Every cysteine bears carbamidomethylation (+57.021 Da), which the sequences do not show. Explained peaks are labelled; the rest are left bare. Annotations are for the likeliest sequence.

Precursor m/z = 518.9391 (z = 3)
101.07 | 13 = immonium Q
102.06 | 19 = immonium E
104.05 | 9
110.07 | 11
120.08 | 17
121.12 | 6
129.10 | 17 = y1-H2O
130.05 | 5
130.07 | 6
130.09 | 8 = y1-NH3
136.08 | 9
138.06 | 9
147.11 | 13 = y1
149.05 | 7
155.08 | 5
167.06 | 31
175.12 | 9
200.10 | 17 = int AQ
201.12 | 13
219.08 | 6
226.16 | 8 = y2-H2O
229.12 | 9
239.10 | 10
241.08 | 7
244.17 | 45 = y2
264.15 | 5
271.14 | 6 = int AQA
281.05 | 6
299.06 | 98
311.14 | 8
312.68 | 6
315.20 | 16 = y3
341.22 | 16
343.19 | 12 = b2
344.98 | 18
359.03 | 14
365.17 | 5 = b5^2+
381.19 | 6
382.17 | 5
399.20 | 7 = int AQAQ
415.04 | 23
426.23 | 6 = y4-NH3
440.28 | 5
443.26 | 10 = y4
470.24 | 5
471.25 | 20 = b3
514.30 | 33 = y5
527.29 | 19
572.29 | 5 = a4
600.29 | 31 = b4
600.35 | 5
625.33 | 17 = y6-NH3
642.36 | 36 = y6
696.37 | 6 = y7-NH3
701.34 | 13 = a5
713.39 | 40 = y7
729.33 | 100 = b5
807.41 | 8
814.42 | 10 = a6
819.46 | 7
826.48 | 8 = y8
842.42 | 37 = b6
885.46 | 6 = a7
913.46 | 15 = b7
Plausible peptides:
1) RWQEELAQAQAPK, probability 99%
Modified residues: none | Monoisotopic mass: 1553.7950 Da | Error: +0.3 ppm | Matched intensity: 58% | Protein: F-box/WD repeat-containing protein 8 (FBXW8, Q8N3Y1) | Protein positions: 12-24 | Observed mass: 1553.795 Da | Stretches of unproven order: R1-W2

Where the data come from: Species sampled: Homo sapiens. The peptides result from digestion with trypsin. Note that fragmentation was by HCD.